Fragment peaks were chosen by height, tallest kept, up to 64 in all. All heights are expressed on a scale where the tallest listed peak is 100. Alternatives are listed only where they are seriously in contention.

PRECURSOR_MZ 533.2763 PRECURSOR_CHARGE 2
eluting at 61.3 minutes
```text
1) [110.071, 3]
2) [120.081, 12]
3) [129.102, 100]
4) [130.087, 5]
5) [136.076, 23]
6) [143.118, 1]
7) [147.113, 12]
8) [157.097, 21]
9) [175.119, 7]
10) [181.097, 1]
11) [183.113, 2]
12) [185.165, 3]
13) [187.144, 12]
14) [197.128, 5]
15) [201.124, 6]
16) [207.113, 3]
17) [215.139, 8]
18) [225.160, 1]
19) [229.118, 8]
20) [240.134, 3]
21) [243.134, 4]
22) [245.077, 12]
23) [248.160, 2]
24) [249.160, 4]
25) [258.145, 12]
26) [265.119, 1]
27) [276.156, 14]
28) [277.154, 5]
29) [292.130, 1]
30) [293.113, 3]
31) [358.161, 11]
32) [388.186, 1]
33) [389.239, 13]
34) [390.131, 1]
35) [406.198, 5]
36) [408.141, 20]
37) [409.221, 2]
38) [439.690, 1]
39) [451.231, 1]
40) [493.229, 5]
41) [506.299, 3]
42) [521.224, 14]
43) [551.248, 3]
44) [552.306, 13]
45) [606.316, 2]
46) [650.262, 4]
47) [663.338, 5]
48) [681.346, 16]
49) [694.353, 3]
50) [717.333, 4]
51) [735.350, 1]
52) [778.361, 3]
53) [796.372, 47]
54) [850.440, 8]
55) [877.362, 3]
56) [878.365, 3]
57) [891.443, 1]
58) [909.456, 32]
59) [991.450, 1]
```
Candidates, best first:
#1 GVIDEYLEK 99%
PTMs: none
Elemental formula: C48H76N10O17
Precursor mass error: -0.9 ppm
Matched intensity: 80%
Bond coverage: 7 of 8
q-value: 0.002
Protein match: Photosystem I reaction center subunit N, chloroplastic (LOC101268297, A0A3Q7IFE9)
Species: Solanum lycopersicum
Peptide ends: one end was not made by the enzyme
Peak labels:
a2: 129.102
y1-NH3: 130.087
imm. Y: 136.076
y1: 147.113
b2: 157.097
ID-CO internal: 201.124
LE-CO internal: 215.139
ID internal: 229.118
LE internal: 243.134
DE internal: 245.077
YL-CO internal: 249.160
y2-H2O: 258.145
EY-CO internal: 265.119
y2: 276.156
YL internal: 277.154
EY internal: 293.113
IDE internal: 358.161
EYL-H2O internal: 388.186
y3: 389.239
DEY-H2O internal: 390.131
EYL internal: 406.198
DEY internal: 408.141
IDEY internal: 521.224
y4: 552.306
y5-H2O: 663.338
y5: 681.346
y6-H2O: 778.361
y6: 796.372
y7-H2O: 891.443
y7: 909.456

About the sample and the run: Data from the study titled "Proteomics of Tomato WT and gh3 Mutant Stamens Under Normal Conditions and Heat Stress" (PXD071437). Sample organism: Solanum lycopersicum. For digestion, trypsin was used. Measured on Q Exactive.